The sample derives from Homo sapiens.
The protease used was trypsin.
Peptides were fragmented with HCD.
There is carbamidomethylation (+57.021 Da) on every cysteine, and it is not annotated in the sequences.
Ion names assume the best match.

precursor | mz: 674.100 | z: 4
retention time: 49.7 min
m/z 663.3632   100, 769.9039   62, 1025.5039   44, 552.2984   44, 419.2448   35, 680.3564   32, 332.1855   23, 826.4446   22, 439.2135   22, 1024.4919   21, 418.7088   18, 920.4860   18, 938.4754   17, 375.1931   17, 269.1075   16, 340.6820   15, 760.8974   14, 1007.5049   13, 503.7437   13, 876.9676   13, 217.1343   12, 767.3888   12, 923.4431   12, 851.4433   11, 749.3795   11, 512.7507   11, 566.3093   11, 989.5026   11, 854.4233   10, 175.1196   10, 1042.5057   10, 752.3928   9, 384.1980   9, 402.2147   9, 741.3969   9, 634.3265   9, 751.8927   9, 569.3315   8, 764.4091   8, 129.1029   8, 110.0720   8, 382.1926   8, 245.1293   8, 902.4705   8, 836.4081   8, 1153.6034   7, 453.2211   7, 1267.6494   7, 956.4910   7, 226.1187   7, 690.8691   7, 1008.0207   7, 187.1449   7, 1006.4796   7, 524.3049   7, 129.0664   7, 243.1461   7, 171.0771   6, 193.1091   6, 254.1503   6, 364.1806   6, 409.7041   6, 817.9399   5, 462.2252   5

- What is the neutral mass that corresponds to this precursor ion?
  Applying (m/z − 1.00728) × 4 yields 2692.371 Da.

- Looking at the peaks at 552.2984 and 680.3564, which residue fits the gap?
  The distance between the peaks is 128.0580, which fits the residue mass of glutamine (Q), 128.0586.

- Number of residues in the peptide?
  A total of 25 residues.

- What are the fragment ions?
  110.0720,immonium H
175.1196,y1
217.1343,int(PF-CO)
243.1461,int(NK)
245.1293,int(PF)
269.1075,b2
332.1855,y5²⁺
340.6820,b6²⁺
364.1806,b3-H2O
375.1931,b7-H2O²⁺
382.1926,b3
384.1980,b7²⁺
402.2147,y3-NH3
418.7088,b8-H2O²⁺
419.2448,y3
439.2135,b4
462.2252,b9-H2O²⁺
512.7507,b10-H2O²⁺
524.3049,a5
552.2984,b5
566.3093,y4
634.3265,y11²⁺
663.3632,y5
680.3564,b6
690.8691,y12²⁺
741.3969,y13²⁺
749.3795,b7-H2O
752.3928,y21³⁺
760.8974,y14-H2O²⁺
764.4091,y6
767.3888,b7
769.9039,y14²⁺
817.9399,y15-NH3²⁺
826.4446,y15²⁺
836.4081,b8-H2O
851.4433,y7
854.4233,b8
876.9676,y16²⁺
920.4860,y17²⁺
923.4431,b9-H2O
938.4754,y8
956.4910,b19-H2O²⁺
1024.4919,b10-H2O
1025.5039,y9
1042.5057,b10
1153.6034,y10
1267.6494,y11

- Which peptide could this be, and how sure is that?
  HMIGLQSSSTLGTLNKSSSTPFPFR
Probability: 99%

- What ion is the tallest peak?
  You are looking at y5 at m/z 663.3632, which corresponds to the last 5 residues (PFPFR), charge 1+.

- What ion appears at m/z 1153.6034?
  m/z 1153.6034 represents y10, namely the last 10 residues (KSSSTPFPFR), charge 1+.

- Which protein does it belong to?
  ATPase PAAT (PAAT, Q9H8K7), residues 236 to 260.

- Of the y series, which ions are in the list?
  y1, y3, y4, y5, y6, y7, y8, y9, y10, y11, y12, y13, y14, y15, y16, y17 and y21.